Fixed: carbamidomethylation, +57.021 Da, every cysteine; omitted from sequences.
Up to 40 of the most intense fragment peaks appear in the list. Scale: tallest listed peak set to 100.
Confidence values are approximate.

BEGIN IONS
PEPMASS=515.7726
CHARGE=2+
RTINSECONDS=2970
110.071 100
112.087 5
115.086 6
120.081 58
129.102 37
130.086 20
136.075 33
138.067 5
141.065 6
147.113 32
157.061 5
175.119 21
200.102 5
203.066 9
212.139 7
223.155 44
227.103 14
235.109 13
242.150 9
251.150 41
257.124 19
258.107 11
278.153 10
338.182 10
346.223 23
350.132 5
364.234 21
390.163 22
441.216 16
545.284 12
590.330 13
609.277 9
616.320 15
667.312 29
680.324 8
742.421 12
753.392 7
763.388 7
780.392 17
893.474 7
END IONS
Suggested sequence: HLLPEYMK
Match probability: 0.99
Precursor error: -1.1 ppm
Share of listed intensity explained: 65%
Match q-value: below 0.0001
Neutral mass: 1029.531 Da
Order not shown by the fragments: P4-E5
Annotation: 110.071 (immonium H), 129.102 (y1-H2O), 130.086 (y1-NH3), 136.075 (immonium Y), 147.113 (y1), 223.155 (a2), 227.103 (internal-PE), 251.150 (b2), 278.153 (y2), 346.223 (b3-H2O), 364.234 (b3), 390.163 (internal-PEY), 441.216 (y3), 590.330 (b5), 667.312 (y5), 753.392 (b6), 780.392 (y6), 893.474 (y7)

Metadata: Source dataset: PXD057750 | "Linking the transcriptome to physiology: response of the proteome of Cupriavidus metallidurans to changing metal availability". This sample is of Cupriavidus metallidurans CH34 origin. The sample: medium: Tris-buffered mineral salt medium with sodium gluconate. Digestion protease: trypsin. Instrument: Orbitrap Exploris 480, HCD.